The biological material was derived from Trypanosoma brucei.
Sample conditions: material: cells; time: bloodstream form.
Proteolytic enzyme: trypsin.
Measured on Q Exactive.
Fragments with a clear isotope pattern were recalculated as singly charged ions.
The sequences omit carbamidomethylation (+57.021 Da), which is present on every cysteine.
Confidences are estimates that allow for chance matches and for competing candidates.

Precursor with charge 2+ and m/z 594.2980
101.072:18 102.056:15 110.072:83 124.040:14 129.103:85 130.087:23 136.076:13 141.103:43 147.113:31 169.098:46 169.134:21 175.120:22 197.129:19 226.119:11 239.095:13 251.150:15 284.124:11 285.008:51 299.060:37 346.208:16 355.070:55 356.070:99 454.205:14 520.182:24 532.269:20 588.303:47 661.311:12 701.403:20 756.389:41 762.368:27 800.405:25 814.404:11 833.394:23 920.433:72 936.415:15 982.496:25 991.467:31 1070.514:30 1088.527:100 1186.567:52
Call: VPASATEADGAAK, 99%
Theoretical neutral mass: 1186.5830 Da
Mass error: -1.3 ppm
Matched intensity: 39%
Protein's organism: Trypanosoma brucei
Precursor neutral mass: 1186.581 Da
Termini: one end was not made by the enzyme
Annotation:
101.072 18 ?
102.056 15 imm(E)
110.072 83 ?
124.040 14 ?
129.103 85 y1-H2O
130.087 23 y1-NH3
136.076 13 ?
141.103 43 ?
147.113 31 y1
169.098 46 ?
169.134 21 a2
175.120 22 ?
197.129 19 b2
226.119 11 ?
239.095 13 ?
251.150 15 ?
284.124 11 ?
285.008 51 ?
299.060 37 ?
346.208 16 y4
355.070 55 ?
356.070 99 ?
454.205 14 ?
520.182 24 ?
532.269 20 y6
588.303 47 ?
661.311 12 y7
701.403 20 ?
756.389 41 ?
762.368 27 y8
800.405 25 ?
814.404 11 ?
833.394 23 y9
920.433 72 y10
936.415 15 ?
982.496 25 ?
991.467 31 y11
1070.514 30 y12-H2O
1088.527 100 y12
1186.567 52 ?